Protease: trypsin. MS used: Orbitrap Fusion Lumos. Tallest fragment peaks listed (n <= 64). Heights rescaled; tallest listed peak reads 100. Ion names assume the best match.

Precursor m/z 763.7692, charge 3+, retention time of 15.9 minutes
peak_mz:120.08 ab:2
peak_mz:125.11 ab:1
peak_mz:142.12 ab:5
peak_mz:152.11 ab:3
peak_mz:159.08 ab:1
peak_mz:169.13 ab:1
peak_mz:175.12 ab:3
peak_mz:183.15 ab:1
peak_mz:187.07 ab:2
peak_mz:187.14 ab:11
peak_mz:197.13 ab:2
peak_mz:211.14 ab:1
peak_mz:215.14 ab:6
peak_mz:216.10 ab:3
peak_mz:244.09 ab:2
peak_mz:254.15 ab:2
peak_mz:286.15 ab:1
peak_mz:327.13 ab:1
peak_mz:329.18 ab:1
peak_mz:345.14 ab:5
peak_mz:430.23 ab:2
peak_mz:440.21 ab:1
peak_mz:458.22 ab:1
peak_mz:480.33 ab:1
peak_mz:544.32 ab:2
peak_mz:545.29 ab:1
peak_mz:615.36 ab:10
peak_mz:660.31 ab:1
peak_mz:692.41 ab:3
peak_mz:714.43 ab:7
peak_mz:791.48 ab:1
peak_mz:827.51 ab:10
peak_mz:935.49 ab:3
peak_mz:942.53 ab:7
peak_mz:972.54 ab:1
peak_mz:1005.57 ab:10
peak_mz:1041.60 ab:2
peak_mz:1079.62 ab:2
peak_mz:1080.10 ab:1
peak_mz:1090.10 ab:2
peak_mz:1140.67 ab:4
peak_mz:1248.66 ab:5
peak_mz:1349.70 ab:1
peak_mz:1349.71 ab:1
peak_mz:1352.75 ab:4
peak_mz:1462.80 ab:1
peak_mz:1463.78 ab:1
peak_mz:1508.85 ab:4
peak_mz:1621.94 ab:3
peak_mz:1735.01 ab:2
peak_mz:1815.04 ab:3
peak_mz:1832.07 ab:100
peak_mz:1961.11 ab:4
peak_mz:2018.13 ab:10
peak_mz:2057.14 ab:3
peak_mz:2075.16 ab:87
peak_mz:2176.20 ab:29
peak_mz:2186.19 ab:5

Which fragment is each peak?
175.12 y1 +R; 544.32 y4 +QLQ; 615.36 y5 +A; 714.43 y6 +V; 827.51 y7 +I; 942.53 y8 +D; 1041.60 y9 +V; 1140.67 y10 +V; 1352.75 y12 +PD; 1508.85 y13 +R; 1621.94 y14 +I; 1735.01 y15 +L; 1832.07 y16 +P; 1961.11 y17 +E; 2018.13 y18 +G; 2075.16 y19 +G; 2176.20 y20 +T; 215.14 b2 +LT; 329.18 b4 +GG; 458.22 b5 +E; 1462.80 b14; 286.15 y2-NH3; 1815.04 y16-NH3; 972.54 y17-NH3²⁺; 2057.14 y19-H2O; 1080.10 y20-NH3²⁺; 197.13 b2-H2O; 254.15 b3-H2O; 440.21 b5-H2O; 187.14 a2; 430.23 a5; 159.08 internal TG; 183.15 internal PL-CO; 187.07 internal GE; 211.14 internal PL; 216.10 internal TGG; 244.09 internal GGE; 345.14 internal TGGE; 480.33 internal PLIR; 692.41 internal PLIRPD

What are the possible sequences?
LTGGEPLIRPDVVDIVAQLQR, 99%

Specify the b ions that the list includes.
b2, b4, b5 and b14.

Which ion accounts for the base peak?
The annotation at m/z 1832.07 is y16, which stands for the last 16 residues (PLIRPDVVDIVAQLQR), charge 1+.

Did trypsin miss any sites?
No site was missed.